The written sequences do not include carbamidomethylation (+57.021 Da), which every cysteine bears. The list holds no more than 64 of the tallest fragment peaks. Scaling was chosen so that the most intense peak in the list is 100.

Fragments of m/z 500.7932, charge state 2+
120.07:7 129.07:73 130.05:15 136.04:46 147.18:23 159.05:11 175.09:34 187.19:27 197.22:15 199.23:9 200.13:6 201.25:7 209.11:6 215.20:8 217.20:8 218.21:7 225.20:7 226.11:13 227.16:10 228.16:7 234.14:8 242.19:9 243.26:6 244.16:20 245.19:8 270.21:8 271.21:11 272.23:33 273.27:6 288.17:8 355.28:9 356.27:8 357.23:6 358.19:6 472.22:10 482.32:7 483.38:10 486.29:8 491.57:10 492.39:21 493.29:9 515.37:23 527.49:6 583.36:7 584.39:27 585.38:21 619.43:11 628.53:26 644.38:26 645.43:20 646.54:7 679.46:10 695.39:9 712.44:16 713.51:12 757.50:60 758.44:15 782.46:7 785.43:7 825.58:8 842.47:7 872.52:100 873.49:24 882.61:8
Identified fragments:
ion	m/z
y1 +R	175.09
y2 +I	288.17
y4 +NI	515.37
y5 +I	628.53
y6 +E	757.50
y7 +D	872.52
b2 +KD	244.16
b4 +EI	486.29
y2-H2O	270.21
y2-NH3	271.21
b2-H2O	226.11
b3-H2O	355.28
b5-NH3	583.36
b6-H2O	695.39
y6 isotope	758.44
y7 isotope	873.49
Sequences that fit:
1. KDEINIIR, 99%
Error: +0.6 ppm; Share of listed intensity explained: 37%; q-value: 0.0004; From protein: Cytosol aminopeptidase (pepA, P57448); Residues: 81-88; Observed mass: 999.572 Da

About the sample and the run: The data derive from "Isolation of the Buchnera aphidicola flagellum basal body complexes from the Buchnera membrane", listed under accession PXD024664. Sample: Buchnera aphidicola str. APS (Acyrthosiphon pisum). Buchnera cells isolated from pea aphids, lysed (lysozyme, EDTA, Triton, DNase), pH 10, 5000g spins, 30,000g pellet in TET buffer; SDS-PAGE bands excised; C18 nanoLC-MS/MS on Orbitrap Fusion, HCD; SEQUEST/Proteome Discoverer. Conditions of this sample: strain: APS (symbiont of Acyrthosiphon pisum); material: Buchnera cells isolated from pea aphids; host: Acyrthosiphon pisum line LSR1, 4th instar. Peptides were produced with trypsin as the protease. For these measurements the instrument was Orbitrap Fusion. Low-resolution MS/MS; allow 0.5 m/z on fragment masses.